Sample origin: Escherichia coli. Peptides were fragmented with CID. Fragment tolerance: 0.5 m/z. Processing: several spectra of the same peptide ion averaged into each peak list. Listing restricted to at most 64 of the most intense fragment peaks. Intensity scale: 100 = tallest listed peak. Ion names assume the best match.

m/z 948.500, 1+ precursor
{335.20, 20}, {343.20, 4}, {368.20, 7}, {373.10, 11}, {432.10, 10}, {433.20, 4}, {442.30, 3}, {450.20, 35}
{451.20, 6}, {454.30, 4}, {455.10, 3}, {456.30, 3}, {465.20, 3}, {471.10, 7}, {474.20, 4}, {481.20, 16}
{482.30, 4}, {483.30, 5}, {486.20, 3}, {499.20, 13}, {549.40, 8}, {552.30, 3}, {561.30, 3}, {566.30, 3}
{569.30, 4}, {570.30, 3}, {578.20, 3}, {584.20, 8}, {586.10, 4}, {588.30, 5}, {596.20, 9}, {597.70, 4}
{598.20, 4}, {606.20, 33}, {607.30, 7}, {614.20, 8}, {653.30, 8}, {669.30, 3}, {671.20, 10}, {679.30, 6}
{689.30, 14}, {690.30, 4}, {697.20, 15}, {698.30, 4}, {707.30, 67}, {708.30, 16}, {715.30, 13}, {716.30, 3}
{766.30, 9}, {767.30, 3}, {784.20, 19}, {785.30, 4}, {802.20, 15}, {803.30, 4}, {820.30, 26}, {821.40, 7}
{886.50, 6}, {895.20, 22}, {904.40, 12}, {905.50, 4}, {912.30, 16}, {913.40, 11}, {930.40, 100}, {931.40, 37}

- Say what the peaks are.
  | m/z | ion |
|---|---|
| 335.20 | y3 +TSK |
| 450.20 | y4 +D |
| 606.20 | y6 +GV |
| 707.30 | y7 +T |
| 820.30 | y8 +I |
| 499.20 | b6 |
| 715.30 | b8 +DT |
| 432.10 | y4-H2O |
| 689.30 | y7-H2O |
| 481.20 | b6-H2O |
| 596.20 | b7-H2O |
| 697.20 | b8-H2O |
| 930.40 | parent-H2O |
| 451.20 | y4 isotope |
| 482.30 | b6-H2O isotope |
| 607.30 | y6 isotope |
| 690.30 | y7-H2O isotope |
| 698.30 | b8-H2O isotope |
| 708.30 | y7 isotope |
| 716.30 | b8 isotope |
| 821.40 | y8 isotope |

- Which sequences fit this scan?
  GAITGVDTSK
How sure: high

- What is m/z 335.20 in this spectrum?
  At m/z 335.20 the ion is y3, which denotes the last 3 residues (TSK), charge 1+.

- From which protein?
  Uncharacterized lipoprotein YdcL (ydcL, P64451), residues 124 to 133.

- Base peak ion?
  The peak at m/z 930.40 is assigned to parent-H2O, which represents the whole peptide after loss of water.